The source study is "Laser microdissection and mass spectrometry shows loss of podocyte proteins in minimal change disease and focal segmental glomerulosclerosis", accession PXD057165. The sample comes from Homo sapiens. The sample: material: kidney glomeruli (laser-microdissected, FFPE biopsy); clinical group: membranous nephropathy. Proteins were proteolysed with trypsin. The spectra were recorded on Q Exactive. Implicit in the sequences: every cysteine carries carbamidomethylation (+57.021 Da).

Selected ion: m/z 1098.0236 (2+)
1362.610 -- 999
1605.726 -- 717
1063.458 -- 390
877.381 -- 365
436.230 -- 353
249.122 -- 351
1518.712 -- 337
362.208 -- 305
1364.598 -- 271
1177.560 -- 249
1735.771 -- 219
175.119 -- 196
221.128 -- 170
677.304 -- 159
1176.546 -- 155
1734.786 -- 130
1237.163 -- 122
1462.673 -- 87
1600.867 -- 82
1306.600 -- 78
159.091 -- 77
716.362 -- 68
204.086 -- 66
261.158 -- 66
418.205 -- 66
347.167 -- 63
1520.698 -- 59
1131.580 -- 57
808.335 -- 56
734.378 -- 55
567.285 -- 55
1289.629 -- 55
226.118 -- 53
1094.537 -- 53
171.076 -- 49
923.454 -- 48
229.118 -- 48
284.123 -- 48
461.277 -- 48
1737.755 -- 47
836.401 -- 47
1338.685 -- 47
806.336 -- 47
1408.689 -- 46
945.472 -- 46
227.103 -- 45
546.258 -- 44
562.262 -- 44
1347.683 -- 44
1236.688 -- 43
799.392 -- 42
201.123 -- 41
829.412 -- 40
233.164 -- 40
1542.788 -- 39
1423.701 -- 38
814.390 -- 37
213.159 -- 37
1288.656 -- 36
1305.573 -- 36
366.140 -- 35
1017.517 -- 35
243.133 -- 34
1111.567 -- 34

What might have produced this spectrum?
TFLVESGVGELWAEMQAGDR (secure)

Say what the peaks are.
| m/z | ion |
|---|---|
| 175.119 | y(1) |
| 347.167 | y(3) |
| 418.205 | y(4) |
| 546.258 | y(5) |
| 677.304 | y(6) |
| 806.336 | y(7) |
| 877.381 | y(8) |
| 1063.458 | y(9) |
| 1176.546 | y(10) |
| 1305.573 | y(11) |
| 1362.610 | y(12) |
| 1518.712 | y(14) |
| 1605.726 | y(15) |
| 1734.786 | y(16) |
| 249.122 | b(2) |
| 362.208 | b(3) |
| 461.277 | b(4) |
| 734.378 | b(7) |
| 716.362 | b(7)-H2O |
| 221.128 | a(2) |
| 201.123 | internal-VE-CO |
| 213.159 | internal-LV |
| 229.118 | internal-VE |
| 233.164 | internal-FL-CO |
| 243.133 | internal-EL |
| 261.158 | internal-FL |
| 159.091 | W immonium |